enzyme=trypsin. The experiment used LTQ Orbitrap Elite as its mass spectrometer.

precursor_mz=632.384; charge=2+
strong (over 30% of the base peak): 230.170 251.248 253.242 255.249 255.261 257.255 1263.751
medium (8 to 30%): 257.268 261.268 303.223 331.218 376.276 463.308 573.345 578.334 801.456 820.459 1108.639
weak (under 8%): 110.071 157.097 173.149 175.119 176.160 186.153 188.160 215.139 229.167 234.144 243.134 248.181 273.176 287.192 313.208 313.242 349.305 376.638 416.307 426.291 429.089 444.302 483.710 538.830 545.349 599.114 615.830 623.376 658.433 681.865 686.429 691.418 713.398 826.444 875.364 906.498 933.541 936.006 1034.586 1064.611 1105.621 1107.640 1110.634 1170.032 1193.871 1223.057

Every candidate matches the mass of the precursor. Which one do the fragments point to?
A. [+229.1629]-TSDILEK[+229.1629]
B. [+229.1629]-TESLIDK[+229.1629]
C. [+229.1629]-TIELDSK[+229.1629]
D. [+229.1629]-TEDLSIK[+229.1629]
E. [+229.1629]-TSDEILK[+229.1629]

(C)
Ion matches (b and y): 3 for A, 3 for B, 11 for C, 3 for D and 3 for E.

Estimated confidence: near certain
Fragment annotation:
- 376.276: y1+
- 463.308: y2+
- 578.334: y3+
- 691.418: y4+
- 820.459: y5+
- 933.541: y6+
- 331.218: b1+
- 444.302: b2+
- 573.345: b3+
- 686.429: b4+
- 801.456: b5+
- 426.291: b2-H2O+
- 303.223: a1+
- 416.307: a2+
- 545.349: a3+
- 658.433: a4+
- 623.376: prec-H2O++
- 1263.751: prec+
- 230.170: whole tag